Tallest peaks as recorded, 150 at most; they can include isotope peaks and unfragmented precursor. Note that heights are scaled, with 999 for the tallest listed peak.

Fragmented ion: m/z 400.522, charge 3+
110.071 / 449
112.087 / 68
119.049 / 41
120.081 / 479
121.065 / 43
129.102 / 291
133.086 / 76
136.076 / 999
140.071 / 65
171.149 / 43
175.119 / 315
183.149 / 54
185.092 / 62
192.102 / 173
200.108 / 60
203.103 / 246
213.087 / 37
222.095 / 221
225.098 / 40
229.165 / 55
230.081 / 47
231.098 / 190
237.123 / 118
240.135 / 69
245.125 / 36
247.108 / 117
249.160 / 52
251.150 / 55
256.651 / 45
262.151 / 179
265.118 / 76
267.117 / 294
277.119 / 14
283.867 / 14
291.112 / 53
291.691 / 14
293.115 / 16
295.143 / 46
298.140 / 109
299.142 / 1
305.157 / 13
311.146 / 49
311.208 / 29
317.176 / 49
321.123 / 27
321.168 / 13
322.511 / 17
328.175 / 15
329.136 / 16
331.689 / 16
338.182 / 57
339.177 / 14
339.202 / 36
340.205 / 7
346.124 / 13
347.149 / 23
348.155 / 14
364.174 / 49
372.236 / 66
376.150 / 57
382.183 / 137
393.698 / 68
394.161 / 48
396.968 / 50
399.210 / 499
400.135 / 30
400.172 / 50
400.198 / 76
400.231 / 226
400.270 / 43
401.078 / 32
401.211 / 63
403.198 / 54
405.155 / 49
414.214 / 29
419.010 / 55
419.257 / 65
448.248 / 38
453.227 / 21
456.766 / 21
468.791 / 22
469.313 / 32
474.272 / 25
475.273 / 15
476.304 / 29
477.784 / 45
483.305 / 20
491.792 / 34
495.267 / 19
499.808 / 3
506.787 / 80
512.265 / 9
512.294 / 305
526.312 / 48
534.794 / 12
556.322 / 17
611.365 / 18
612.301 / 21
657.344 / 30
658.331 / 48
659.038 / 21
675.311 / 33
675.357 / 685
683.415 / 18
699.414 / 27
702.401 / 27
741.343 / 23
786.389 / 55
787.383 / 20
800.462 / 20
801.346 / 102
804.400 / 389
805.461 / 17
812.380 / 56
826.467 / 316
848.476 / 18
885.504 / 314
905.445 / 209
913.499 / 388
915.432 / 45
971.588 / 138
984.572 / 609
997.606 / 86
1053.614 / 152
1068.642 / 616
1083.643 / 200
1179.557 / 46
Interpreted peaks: [(175.119, "y1"), (262.151, "y2"), (200.108, "y3²⁺"), (512.294, "y4"), (256.651, "y4²⁺"), (675.357, "y5"), (338.182, "y5²⁺"), (804.400, "y6"), (905.445, "y7"), (453.227, "y7²⁺"), (801.346, "b6"), (245.125, "y2-NH3"), (382.183, "y3-NH3"), (495.267, "y4-NH3"), (657.344, "y5-H2O"), (658.331, "y5-NH3"), (786.389, "y6-H2O"), (393.698, "y6-H2O²⁺"), (267.117, "a2"), (376.150, "internal-YTE-H2O"), (394.161, "internal-YTE"), (414.214, "internal-YIH"), (110.071, "Imm-H"), (112.087, "Imm-R-NH3"), (136.076, "Imm-Y")]
Peptide: MYTEYIHSR 99%
Modifications: none
Chemical formula: C53H78N14O16S
Calculated mass: 1198.5441 Da
Explained intensity: 36%
Cleavages seen: 7 of 8
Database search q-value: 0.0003
Taxon: Homo sapiens
Precursor neutral mass: 1198.544 Da
Stretches of unproven order: M1-Y2

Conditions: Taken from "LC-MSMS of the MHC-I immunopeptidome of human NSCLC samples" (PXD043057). The specimen is from Homo sapiens. Experimental condition: material: lung tumor tissue; clinical group: non-small cell lung carcinoma; extract: MHC class I immunoprecipitation (W6/32), eluted peptides. These peptides were analyzed without prior protease digestion. Acquired on orbitrap.